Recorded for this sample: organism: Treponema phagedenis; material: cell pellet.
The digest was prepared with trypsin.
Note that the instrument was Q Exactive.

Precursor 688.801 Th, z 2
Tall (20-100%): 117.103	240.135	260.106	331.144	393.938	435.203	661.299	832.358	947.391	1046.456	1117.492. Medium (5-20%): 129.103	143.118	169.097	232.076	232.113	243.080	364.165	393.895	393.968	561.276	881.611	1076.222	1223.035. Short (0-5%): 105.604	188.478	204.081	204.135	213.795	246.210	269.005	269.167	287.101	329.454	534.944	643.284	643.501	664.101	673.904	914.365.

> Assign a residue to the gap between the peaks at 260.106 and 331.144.
Here the gap is 71.038, a match for alanine (A) with its residue mass of 71.037.

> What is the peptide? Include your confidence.
VC[+57.0215]AVDGNPEAC[+57.0215]GK - 0.99

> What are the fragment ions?
204.14 y2+, 364.17 y3+, 435.20 y4+, 661.30 y6+, 832.36 y8+, 947.39 y9+, 1046.46 y10+, 1117.49 y11+, 260.11 b2+, 331.14 b3+, 129.10 y1-H2O+, 643.28 y6-H2O+, 232.11 a2+, 204.08 int. C[+57.0215]A-CO, 232.08 int. C[+57.0215]A, 287.10 int. DGN

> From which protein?
ATP-grasp domain protein (TPHV1_70076, A0A0B7GXG9, Treponema phagedenis), residues 30 to 42; it is shared, with other genes numbering 1.

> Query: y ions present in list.
y2, y3, y4, y6, y8, y9, y10 and y11.

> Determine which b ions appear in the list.
b2 and b3.

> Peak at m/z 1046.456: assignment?
The m/z 1046.456 peak is y10+, meaning the last 10 residues (VDGNPEACGK), charge 1+.